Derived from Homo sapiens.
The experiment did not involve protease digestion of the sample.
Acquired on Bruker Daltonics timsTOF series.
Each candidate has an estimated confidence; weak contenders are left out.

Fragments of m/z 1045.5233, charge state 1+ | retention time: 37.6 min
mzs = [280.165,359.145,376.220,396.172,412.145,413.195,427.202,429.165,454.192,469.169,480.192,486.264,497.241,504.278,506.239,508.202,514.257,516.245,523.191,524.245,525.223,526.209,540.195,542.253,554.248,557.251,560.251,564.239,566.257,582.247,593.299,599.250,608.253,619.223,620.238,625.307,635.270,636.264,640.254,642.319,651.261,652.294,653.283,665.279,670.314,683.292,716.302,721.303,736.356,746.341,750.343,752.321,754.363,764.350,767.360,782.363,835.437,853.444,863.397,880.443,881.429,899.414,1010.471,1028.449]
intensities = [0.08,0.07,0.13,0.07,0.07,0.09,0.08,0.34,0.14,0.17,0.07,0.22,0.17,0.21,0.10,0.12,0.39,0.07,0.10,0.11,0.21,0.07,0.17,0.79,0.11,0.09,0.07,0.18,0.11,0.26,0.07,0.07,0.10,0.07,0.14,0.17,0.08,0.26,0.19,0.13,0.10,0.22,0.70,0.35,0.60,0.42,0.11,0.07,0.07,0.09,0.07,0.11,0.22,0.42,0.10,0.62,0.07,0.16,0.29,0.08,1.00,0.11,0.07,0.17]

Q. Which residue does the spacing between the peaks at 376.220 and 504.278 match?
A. Subtraction gives 128.058, which matches the residue mass of glutamine (Q) (128.059).

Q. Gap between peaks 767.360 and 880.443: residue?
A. The difference is 113.083, which corresponds to leucine or isoleucine (L/I), residue mass 113.084.

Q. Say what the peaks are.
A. 376.220 y3 +PIF; 504.278 y4 +Q; 429.165 b4; 542.253 b5 +I; 670.314 b6 +Q; 767.360 b7 +P; 880.443 b8 +I; 486.264 y4-H2O; 412.145 b4-NH3; 524.245 b5-H2O; 525.223 b5-NH3; 652.294 b6-H2O; 653.283 b6-NH3; 750.343 b7-NH3; 514.257 a5; 642.319 a6

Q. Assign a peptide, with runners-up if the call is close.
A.
- AENNIQPIF, high
Probably mixed in: HEDSLTVVF [z=1] - 469.169 b4; 582.247 b5; 683.292 b6; 782.363 b7; 881.429 b8